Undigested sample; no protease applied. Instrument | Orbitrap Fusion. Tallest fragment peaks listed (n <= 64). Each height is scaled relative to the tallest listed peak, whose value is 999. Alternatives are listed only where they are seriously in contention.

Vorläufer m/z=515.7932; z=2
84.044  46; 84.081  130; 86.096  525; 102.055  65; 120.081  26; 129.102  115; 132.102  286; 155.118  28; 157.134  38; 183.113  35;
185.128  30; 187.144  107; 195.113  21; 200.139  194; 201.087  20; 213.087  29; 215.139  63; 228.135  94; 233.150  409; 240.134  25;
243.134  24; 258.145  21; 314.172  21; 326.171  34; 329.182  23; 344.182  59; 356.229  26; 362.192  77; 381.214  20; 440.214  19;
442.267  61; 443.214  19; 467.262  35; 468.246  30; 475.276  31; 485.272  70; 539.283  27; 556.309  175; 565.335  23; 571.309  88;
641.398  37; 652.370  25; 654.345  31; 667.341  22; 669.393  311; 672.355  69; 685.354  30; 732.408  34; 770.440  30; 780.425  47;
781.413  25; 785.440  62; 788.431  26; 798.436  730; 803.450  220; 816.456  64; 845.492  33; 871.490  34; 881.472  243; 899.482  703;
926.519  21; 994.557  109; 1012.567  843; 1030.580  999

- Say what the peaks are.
  84.044 immonium E-H2O | 84.081 immonium K-NH3 | 86.096 immonium L/I | 102.055 immonium E | 132.102 y1 | 157.134 AI-CO internal | 185.128 AI internal | 200.139 a2 | 201.087 EA internal | 215.139 y2-H2O | 228.135 b2 | 233.150 y2 | 240.134 KE-H2O internal | 243.134 IE internal | 258.145 KE internal | 314.172 EAI internal | 329.182 KEA internal | 344.182 y3-H2O | 356.229 b3 | 362.192 y3 | 442.267 LKEA internal | 443.214 EAIE internal | 467.262 b4-H2O | 468.246 b4-NH3 | 475.276 y4 | 485.272 b4 | 539.283 b5-NH3 | 556.309 b5 | 641.398 a6 | 652.370 b6-NH3 | 669.393 b6 | 770.440 a7 | 780.425 b7-H2O | 781.413 b7-NH3 | 785.440 y7-H2O | 798.436 b7 | 803.450 y7 | 871.490 a8 | 881.472 b8-H2O | 899.482 b8 | 1030.580 parent

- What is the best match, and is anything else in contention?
    NLKEAIETI, probability 99%